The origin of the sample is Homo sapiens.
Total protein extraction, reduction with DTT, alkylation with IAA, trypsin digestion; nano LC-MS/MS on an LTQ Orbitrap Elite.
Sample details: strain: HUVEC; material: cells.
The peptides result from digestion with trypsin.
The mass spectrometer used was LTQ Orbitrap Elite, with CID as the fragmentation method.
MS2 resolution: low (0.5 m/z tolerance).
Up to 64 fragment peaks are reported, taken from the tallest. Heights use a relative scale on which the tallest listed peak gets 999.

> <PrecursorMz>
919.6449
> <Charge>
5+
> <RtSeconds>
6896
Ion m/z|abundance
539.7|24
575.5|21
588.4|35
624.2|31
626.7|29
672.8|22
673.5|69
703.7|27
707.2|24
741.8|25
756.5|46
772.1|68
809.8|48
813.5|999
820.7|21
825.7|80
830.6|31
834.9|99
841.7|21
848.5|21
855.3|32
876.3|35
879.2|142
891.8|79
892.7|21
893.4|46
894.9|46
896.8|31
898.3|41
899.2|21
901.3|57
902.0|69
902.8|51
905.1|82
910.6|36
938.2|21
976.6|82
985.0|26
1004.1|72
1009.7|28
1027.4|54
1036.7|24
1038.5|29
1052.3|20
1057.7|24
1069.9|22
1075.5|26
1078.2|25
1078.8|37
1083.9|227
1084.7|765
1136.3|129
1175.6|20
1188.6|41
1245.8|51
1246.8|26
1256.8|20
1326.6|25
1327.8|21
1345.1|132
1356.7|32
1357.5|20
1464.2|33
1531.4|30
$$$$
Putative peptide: EAMQQADDWLGVPQVITPEEIIHPDVDEHSVMTYLSQFPK at M+1, probability 40% or EAMQQADDWLGVPQVITPEEIIHPDVDEHSVMTYLSQ[+0.9840]FPK, probability 15%
Identified fragments (top candidate): 1345.1 (b12); 1136.3 (y30 3+); 1245.8 (b11); 756.5 (b7-H2O); 1188.6 (b10); 588.4 (b5); 1075.5 (b9); 1246.8 (b11 isotope); 1057.7 (b9-H2O)